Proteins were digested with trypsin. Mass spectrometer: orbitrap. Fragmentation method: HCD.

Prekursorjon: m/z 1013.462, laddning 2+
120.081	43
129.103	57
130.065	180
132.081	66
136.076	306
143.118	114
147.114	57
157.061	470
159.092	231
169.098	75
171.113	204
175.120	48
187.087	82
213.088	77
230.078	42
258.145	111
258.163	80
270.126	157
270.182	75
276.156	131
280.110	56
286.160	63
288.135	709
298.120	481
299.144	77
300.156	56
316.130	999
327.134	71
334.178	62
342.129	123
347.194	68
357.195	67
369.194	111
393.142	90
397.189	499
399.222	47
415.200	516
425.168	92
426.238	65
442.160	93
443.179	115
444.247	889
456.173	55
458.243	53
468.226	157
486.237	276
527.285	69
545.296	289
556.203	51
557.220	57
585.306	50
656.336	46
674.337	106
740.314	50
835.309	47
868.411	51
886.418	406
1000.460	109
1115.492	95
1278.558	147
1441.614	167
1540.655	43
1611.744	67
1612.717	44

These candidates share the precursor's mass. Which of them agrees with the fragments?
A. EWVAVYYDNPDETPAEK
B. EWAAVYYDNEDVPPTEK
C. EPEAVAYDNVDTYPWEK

Option A, EWVAVYYDNPDETPAEK.

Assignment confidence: near certain
Fragment assignments:
y_1-H2O 129.103
imm Y 136.076
int VA-CO 143.118
y_1 147.114
imm W 159.092
int PA 169.098
int VA 171.113
int PD 213.088
int DN 230.078
y_2-H2O 258.145
int VAV 270.182
y_2 276.156
a_2 288.135
b_2-H2O 298.120
b_2 316.130
int YY 327.134
int AVY 334.178
int PDE 342.129
y_3 347.194
int WVA 357.195
int YDN 393.142
b_3-H2O 397.189
b_3 415.200
y_4-H2O 426.238
int YYD 442.160
int PDET 443.179
y_4 444.247
int NPDE 456.173
a_4 458.243
b_4-H2O 468.226
b_4 486.237
y_5-H2O 527.285
y_5 545.296
int YYDN 556.203
b_5 585.306
y_6 674.337
y_8-H2O 868.411
y_8 886.418
y_9 1000.460
y_10 1115.492
y_11 1278.558
y_12 1441.614